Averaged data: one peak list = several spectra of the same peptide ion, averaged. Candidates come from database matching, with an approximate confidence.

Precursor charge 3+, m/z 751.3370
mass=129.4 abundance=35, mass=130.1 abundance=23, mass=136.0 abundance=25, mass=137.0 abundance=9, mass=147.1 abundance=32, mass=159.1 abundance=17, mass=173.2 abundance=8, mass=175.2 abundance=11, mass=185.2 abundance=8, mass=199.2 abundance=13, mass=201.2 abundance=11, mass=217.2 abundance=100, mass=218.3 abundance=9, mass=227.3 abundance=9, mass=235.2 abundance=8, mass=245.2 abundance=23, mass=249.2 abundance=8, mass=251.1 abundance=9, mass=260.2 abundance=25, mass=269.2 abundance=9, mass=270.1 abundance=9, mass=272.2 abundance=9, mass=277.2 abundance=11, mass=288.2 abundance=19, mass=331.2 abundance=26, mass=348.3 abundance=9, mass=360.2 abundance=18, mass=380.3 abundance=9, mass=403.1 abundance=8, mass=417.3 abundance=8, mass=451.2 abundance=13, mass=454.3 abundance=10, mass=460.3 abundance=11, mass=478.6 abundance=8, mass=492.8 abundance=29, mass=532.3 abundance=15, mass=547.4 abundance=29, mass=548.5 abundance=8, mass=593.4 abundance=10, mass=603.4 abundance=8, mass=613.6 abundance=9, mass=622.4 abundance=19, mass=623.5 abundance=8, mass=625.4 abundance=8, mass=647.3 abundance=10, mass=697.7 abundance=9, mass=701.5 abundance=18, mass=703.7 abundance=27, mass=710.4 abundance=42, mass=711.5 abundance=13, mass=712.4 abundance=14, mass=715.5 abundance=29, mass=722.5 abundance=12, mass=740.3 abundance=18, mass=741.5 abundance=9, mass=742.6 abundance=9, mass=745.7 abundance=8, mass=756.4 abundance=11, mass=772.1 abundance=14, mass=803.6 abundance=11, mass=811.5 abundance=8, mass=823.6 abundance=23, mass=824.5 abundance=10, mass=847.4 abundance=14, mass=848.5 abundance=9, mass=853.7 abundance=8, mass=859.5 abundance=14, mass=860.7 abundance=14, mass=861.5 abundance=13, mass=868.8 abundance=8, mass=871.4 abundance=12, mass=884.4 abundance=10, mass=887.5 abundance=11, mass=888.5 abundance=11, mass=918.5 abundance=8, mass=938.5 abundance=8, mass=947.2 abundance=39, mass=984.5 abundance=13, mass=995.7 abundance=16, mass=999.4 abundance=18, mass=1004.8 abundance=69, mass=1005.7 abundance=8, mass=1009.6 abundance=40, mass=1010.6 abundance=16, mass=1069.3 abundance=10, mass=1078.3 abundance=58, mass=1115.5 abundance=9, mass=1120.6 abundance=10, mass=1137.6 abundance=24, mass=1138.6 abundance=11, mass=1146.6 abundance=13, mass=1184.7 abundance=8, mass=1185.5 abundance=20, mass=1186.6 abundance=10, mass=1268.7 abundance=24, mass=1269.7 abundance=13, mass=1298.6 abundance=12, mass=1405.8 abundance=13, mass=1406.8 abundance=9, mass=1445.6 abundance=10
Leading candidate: PFDGDDAEHMQWIYSEALK (very high)
Mods: none
Formula: C101H142N24O33S
Calculated mass: 2250.9892 Da
Intensity explained: 61%
Residues the ladder does not order: A7-E8
Annotation: 130.1 -> y1-NH3 | 136.0 -> Y immonium | 147.1 -> y1 | 159.1 -> W immonium | 217.2 -> a2 | 245.2 -> b2 | 260.2 -> y2 | 331.2 -> y3 | 360.2 -> b3 | 417.3 -> b4 | 460.3 -> y4 | 492.8 -> b9(2+) | 532.3 -> b5 | 547.4 -> y5 | 548.5 -> y5 M+1 | 622.4 -> b11(2+) | 647.3 -> b6 | 703.7 -> y11(2+) | 710.4 -> y6 | 711.5 -> y6 M+1 | 715.5 -> b12(2+) | 745.7 -> precursor-H2O(3+) | 772.1 -> b13(2+) | 803.6 -> y13(2+) | 823.6 -> y7 | 824.5 -> y7 M+1 | 847.4 -> b8 | 848.5 -> b8 M+1 | 853.7 -> b14(2+) | 918.5 -> y15(2+) | 947.2 -> y16(2+) | 984.5 -> b9 | 1004.8 -> y17(2+) | 1009.6 -> y8 | 1010.6 -> y8 M+1 | 1078.3 -> y18(2+) | 1115.5 -> b10 | 1120.6 -> y9-NH3 | 1137.6 -> y9 | 1138.6 -> y9 M+1 | 1268.7 -> y10 | 1269.7 -> y10 M+1 | 1405.8 -> y11 | 1406.8 -> y11 M+1

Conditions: Sample species: Zea mays. Fragmentation was carried out by HCD. Fragment m/z values are accurate only to about 0.5.